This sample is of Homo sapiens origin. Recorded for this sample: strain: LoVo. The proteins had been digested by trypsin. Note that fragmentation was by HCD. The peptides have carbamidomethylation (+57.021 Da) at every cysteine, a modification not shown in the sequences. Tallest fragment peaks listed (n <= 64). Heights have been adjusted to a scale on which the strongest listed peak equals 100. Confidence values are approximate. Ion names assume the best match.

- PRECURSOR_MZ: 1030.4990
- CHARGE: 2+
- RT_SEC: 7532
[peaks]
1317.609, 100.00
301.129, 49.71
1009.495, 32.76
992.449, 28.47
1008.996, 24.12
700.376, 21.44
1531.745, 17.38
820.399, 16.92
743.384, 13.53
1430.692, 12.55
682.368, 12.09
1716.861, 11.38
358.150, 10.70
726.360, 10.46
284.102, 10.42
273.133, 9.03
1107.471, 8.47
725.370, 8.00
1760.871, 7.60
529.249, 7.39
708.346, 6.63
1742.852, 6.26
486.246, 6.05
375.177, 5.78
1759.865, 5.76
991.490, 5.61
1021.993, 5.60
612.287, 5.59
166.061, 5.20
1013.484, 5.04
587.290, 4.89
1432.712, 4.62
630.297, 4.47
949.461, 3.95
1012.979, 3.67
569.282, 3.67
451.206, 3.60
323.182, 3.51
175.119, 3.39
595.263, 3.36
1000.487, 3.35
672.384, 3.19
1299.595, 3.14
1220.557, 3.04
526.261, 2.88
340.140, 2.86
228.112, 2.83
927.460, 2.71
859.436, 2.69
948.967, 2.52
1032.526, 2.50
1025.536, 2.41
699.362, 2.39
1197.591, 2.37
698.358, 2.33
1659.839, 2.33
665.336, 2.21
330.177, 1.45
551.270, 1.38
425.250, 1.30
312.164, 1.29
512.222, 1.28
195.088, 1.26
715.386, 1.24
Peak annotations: 175.119 is y_1 +R, 526.261 is y_4 +SYT, 820.399 is y_6 +FF, 992.449 is y_8 +GD, 1107.471 is y_9 +D, 1220.557 is y_10 +I, 1317.609 is y_11 +P, 1430.692 is y_12 +I, 1531.745 is y_13 +T, 1759.865 is y_15 +GK(carb), 948.967 is y_16(2+) +H, 301.129 is b_2 +YH, 358.150 is b_3 +G, 529.249 is b_4 +K(carb), 630.297 is b_5 +T, 743.384 is b_6 +I, 1299.595 is y_11-H2O, 1742.852 is y_15-NH3, 340.140 is b_3-H2O, 512.222 is b_4-NH3, 612.287 is b_5-H2O, 725.370 is b_6-H2O, 726.360 is b_6-NH3, 273.133 is a_2, 715.386 is a_6, 195.088 is int(HG), 312.164 is int(GK(carb)T-H2O), 330.177 is int(GK(carb)T), 949.461 is y_16(2+) 13C, 1760.871 is y_15 13C
Interpretation: YHGK(carb)TIPIDGDFFSYTR [likely, 65%] / (carb)-YHGKTIPIDGDFFSYTR [long shot, 35%]
Too few site-determining ions to place the modification firmly.
Precursor neutral mass: 2058.983 Da